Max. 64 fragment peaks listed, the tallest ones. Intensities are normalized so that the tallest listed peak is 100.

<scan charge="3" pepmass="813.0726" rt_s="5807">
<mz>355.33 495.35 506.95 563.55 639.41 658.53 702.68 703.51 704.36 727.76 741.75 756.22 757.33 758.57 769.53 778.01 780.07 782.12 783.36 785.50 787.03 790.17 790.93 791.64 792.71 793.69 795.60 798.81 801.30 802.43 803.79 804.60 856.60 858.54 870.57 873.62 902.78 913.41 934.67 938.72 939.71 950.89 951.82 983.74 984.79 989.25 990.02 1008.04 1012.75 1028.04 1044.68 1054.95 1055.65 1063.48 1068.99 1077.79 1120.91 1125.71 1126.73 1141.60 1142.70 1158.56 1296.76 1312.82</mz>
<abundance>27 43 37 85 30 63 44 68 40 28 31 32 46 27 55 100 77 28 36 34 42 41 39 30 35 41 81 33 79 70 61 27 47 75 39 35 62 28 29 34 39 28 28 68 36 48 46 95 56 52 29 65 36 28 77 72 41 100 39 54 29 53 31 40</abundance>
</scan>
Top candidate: (+57.02)-IINATSQAGVEGNPGLSLYC(+57.02)STK, probability 70%
Labelled peaks:
y4: 495.35
b6-H2O: 639.41
y5: 658.53
b7: 785.50
y15²⁺: 791.64
b8: 856.60
y7: 858.54
b9: 913.41
y18²⁺: 934.67
b10: 1012.75
y21²⁺: 1077.79
y10: 1125.71
y10 isotope: 1126.73
b11: 1141.60
b11 isotope: 1142.70
y12: 1296.76
b13: 1312.82

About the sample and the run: Sampled organism(s): Staphylococcus aureus subsp. aureus str. Newman. The proteins were cleaved with trypsin. Acquired with CID fragmentation. Low-resolution MS/MS; allow 0.5 m/z on fragment masses.